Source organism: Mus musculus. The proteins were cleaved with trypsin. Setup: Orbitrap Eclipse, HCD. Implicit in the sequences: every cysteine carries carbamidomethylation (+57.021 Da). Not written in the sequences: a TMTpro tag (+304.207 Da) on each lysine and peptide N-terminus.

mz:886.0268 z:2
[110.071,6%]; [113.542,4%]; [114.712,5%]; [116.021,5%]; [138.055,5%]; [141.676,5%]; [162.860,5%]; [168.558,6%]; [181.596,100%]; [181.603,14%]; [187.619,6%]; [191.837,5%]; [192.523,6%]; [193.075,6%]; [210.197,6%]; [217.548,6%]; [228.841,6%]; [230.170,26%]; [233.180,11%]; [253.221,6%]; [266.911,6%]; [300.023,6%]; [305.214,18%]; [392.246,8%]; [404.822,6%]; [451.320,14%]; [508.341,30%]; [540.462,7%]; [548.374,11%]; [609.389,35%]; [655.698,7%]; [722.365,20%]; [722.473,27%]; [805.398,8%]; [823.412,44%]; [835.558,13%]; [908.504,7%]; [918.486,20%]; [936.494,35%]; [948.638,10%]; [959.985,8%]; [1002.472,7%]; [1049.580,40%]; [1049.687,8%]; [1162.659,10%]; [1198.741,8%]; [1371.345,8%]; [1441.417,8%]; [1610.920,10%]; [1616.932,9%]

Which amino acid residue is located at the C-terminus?
Lysine [K].

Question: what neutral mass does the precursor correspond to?
1770.039 Da, found by subtracting 1.00728 from the m/z and multiplying the difference by 2.

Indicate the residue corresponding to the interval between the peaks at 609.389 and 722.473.
The spacing of 113.084 matches leucine or isoleucine (L/I), whose residue mass is 113.084.

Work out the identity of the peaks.
whole tag	305.214
b1	392.246
y1	451.320
y2	508.341
y3	609.389
b4	722.365
y4	722.473
b5-H2O	805.398
b5	823.412
y5	835.558
a6	908.504
b6-H2O	918.486
b6	936.494
y6	948.638
b7	1049.580
y7	1049.687
b8	1162.659

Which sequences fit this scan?
SNSETIIITGK
Reliability: very high, 99%